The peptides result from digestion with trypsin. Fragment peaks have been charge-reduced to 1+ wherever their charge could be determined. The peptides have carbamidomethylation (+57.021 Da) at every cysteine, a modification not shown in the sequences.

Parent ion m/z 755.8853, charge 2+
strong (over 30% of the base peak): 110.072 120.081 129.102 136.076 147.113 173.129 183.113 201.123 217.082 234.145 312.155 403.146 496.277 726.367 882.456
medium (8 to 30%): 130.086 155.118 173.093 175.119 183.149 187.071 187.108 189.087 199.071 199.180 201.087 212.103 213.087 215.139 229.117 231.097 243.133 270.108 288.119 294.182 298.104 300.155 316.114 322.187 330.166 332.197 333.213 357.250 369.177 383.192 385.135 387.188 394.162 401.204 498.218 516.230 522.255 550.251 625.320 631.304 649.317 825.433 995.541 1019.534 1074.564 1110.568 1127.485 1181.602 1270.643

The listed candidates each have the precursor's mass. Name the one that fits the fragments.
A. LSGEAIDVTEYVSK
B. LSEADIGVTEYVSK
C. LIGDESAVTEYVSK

Answer: B
Matching the b and y ions to the spectrum gives 9 for A, 15 for B and 7 for C.

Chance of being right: 99%
Identified fragments:
y1 147.113
y2 234.145
y3 333.213
y4 496.277
y5 625.320
y6 726.367
y7 825.433
y8 882.456
y9 995.541
y10 1110.568
y11 1181.602
b2 201.123
b3 330.166
b4 401.204
b5 516.230
y1-18 129.102
y1-17 130.086
b2-18 183.113
b3-18 312.155
b4-18 383.192
b5-18 498.218
a2 173.129
internal-EA-28 173.093
internal-AD 187.071
internal-VS 187.108
internal-SE-28 189.087
internal-SE-18 199.071
internal-EA 201.087
internal-TE-18 213.087
internal-SE 217.082
internal-DI 229.117
internal-TE 231.097
internal-SEA-18 270.108
internal-SEA 288.119
internal-EAD-18 298.104
internal-ADI 300.155
internal-EAD 316.114
internal-GVTE 387.188
internal-TEY 394.162
internal-SEAD 403.146
immonium Y 136.076